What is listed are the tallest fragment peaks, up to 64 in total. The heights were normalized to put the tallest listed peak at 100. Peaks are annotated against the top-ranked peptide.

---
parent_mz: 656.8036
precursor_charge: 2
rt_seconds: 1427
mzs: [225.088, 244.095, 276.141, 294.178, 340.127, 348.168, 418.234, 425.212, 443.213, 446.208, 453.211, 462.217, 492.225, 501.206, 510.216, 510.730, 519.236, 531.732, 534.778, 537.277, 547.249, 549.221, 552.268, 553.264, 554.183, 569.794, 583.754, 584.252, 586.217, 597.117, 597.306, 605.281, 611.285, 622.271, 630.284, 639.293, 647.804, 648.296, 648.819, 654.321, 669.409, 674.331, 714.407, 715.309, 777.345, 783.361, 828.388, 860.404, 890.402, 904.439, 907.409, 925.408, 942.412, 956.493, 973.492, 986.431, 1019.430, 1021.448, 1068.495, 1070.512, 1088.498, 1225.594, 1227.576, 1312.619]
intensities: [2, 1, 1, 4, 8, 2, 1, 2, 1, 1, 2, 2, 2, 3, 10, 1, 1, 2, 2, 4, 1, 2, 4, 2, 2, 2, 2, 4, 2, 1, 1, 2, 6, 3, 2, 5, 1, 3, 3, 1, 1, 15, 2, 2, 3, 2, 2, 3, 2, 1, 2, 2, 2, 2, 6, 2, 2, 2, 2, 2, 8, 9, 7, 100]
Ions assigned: 294.178 -> y2, 537.277 -> y4, 674.331 -> y5, 860.404 -> y6, 973.492 -> y7, 1088.498 -> y8, 1225.594 -> y9, 340.127 -> b3, 453.211 -> b4, 639.293 -> b5, 890.402 -> b7, 1019.430 -> b8, 510.216 -> b8^2, 583.754 -> b9^2, 1070.512 -> y8-H2O, 501.206 -> b8-H2O^2, 647.804 -> p-H2O^2, 648.296 -> p-NH3^2, 1312.619 -> p
Potential peptides:
#1 SHDLWHNEFK	0.99
Modified residues: none | Elemental formula: C60H81N17O17 | Precursor error: -5.3 ppm | Matched intensity: 67% | Bond coverage: 9 of 9 | Protein's organism: Flavobacterium johnsoniae | Stretches of unproven order: none

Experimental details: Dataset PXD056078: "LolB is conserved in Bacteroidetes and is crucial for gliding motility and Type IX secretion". Derived from Flavobacterium johnsoniae. The proteins were cleaved with trypsin. Instrument | timsTOF Pro.